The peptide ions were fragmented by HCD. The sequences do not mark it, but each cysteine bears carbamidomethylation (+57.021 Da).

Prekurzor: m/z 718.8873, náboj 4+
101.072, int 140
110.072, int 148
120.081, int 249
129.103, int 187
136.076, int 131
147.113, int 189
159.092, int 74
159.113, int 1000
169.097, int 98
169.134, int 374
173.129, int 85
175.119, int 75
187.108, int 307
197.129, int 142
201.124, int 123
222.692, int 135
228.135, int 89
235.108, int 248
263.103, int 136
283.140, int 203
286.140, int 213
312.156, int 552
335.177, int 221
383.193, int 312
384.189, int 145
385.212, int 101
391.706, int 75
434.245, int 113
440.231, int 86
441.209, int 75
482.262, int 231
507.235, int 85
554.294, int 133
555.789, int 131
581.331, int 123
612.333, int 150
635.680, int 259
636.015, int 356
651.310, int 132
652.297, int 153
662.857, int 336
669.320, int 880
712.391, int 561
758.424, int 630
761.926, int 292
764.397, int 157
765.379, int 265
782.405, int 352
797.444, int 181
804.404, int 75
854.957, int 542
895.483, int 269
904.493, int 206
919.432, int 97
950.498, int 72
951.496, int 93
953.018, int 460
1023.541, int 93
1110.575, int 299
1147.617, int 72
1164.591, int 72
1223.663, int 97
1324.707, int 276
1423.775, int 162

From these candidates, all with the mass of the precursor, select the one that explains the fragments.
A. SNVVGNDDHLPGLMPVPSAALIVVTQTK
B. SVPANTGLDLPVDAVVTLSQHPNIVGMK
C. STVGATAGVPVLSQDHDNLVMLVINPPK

It's B: SVPANTGLDLPVDAVVTLSQHPNIVGMK.

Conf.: 0.99
Peak annotations:
101.072  Q immonium
110.072  H immonium
129.103  y1-H2O
147.113  y1
159.113  a2
169.097  b2-H2O
169.134  internal-VP-CO
173.129  internal-VT-CO
187.108  b2
197.129  internal-VP
201.124  internal-VT
228.135  internal-NI
283.140  internal-PAN
286.140  internal-GLD
312.156  internal-PVD
335.177  y3
383.193  internal-PVDA
384.189  internal-PANT
385.212  internal-VDAV
434.245  y4
441.209  internal-PANTG
482.262  internal-PVDAV
554.294  internal-PANTGL
555.789  y10++
581.331  internal-PVDAVV
612.333  y11++
635.680  y18+++
636.015  y18+++ iso1
662.857  y12++
712.391  y13++
758.424  y7
761.926  y14++
797.444  y15++
854.957  y16++
895.483  y8
904.493  y17++
950.498  b10-H2O
953.018  y18++
1023.541  y9
1110.575  y10
1223.663  y11
1324.707  y12
1423.775  y13